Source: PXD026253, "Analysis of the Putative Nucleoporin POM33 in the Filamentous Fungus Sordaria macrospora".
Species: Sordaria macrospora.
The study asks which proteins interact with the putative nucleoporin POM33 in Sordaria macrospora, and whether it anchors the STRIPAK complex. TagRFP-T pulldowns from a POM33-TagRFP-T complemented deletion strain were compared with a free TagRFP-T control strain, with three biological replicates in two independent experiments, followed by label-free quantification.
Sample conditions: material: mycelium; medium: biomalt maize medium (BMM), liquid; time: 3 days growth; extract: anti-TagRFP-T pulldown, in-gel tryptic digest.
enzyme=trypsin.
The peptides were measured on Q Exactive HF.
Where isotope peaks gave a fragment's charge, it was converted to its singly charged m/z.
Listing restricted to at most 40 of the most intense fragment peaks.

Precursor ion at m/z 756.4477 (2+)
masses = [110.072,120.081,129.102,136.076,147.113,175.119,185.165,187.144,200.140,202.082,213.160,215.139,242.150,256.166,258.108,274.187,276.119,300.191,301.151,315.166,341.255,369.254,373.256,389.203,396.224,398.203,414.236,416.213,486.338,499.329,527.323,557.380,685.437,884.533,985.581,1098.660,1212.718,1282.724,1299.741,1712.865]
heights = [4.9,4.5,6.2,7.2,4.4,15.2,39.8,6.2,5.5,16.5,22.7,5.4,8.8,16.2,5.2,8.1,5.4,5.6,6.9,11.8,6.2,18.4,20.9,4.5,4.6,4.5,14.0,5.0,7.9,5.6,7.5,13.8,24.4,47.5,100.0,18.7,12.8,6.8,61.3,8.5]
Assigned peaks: y1 at 175.119 | a2 at 185.165 | int LT-CO at 187.144 | int SN at 202.082 | b2 at 213.160 | int LT at 215.139 | y2 at 274.187 | b3 at 300.191 | int VSN at 301.151 | int SNL at 315.166 | y3 at 373.256 | b4-H2O at 396.224 | b4 at 414.236 | int SNLT at 416.213 | y4 at 486.338 | b5 at 527.323 | y5 at 557.380 | y6 at 685.437 | y8 at 884.533 | y9 at 985.581 | y10 at 1098.660 | y11 at 1212.718 | y12-NH3 at 1282.724 | y12 at 1299.741
Possible sequences:
  IVSNLTQAQAIVVR (confidence 0.99)
Formula: C66H118N20O20; Theoretical neutral mass: 1510.8831 Da; Explained intensity: 81%; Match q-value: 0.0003; Taxon: Sordaria macrospora; Residues whose order the peaks leave open: I1-V2, Q7-A8